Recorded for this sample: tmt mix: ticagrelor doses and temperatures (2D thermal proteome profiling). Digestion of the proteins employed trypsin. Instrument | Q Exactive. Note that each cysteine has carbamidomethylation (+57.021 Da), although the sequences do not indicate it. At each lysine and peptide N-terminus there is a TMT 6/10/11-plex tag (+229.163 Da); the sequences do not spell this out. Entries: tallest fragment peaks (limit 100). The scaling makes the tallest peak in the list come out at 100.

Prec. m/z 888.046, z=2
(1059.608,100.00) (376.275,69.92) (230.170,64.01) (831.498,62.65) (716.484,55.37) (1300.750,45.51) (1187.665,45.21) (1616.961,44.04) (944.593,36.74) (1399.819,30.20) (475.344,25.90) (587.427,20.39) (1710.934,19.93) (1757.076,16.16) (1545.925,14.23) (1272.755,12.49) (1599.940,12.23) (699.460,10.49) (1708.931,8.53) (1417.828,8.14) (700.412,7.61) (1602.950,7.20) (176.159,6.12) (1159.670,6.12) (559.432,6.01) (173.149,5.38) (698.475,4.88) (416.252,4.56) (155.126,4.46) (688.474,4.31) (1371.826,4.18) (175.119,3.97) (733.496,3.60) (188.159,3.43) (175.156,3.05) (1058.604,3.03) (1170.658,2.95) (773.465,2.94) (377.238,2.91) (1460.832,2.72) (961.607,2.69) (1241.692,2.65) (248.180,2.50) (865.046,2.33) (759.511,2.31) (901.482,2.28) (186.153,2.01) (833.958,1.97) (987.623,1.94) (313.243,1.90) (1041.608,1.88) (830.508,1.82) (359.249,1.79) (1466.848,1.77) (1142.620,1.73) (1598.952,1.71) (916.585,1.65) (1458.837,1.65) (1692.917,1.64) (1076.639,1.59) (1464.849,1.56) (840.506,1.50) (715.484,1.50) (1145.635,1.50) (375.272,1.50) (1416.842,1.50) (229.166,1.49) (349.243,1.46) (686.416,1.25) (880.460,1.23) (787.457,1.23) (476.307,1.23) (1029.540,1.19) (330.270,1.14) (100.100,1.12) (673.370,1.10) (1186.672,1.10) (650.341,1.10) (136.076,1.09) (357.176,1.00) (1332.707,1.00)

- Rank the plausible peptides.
  KEDIDQLVK [firm]

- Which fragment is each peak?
  376.275 = y1 | 475.344 = y2 | 587.427 = b1 | 831.498 = b3 | 1059.608 = b5 | 1187.665 = b6 | 1300.750 = b7 | 1399.819 = b8 | 700.412 = b8++ | 359.249 = y1-NH3 | 698.475 = y4-H2O | 699.460 = y4-NH3 | 559.432 = a1 | 688.474 = a2 | 1159.670 = a6 | 1272.755 = a7 | 1371.826 = a8 | 357.176 = internal-IDQ | 230.170 = tag ion

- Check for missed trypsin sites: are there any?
  Missed cleavage count: 1; located after K1.

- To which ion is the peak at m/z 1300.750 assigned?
  The peak at m/z 1300.750 is the ion b7, which here means the first 7 residues (KEDIDQL), charge 1+.

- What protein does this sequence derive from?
  Carbamoyl phosphate synthase small chain (carA, P63729), residues 136 to 144.